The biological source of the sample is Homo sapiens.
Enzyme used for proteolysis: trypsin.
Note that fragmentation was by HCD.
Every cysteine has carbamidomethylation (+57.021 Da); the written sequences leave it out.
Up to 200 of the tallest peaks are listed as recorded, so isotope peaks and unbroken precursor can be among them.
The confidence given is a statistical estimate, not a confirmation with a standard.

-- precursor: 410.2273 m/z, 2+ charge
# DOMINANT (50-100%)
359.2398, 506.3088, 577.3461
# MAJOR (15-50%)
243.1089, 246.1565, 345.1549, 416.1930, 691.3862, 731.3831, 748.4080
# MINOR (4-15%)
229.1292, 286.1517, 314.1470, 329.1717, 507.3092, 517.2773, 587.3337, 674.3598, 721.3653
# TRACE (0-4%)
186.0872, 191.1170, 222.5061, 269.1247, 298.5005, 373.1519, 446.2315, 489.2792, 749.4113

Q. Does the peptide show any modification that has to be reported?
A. No, there is none to report.

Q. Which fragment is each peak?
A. 246.1565: y2 +AR | 359.2398: y3 +I | 506.3088: y4 +F | 577.3461: y5 +A | 691.3862: y6 +N | 748.4080: y7 +G | 243.1089: b3 +AGN | 314.1470: b4 +A | 229.1292: y2-NH3 | 489.2792: y4-NH3 | 674.3598: y6-NH3 | 731.3831: y7-NH3 | 286.1517: a4 | 186.0872: int(NA) | 507.3092: y4 M+1 | 749.4113: y7 M+1

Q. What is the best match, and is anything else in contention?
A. AGNAFIAR
Est. probability: 0.99

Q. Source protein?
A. Gliomedin (GLDN, Q6ZMI3), residues 472 to 479.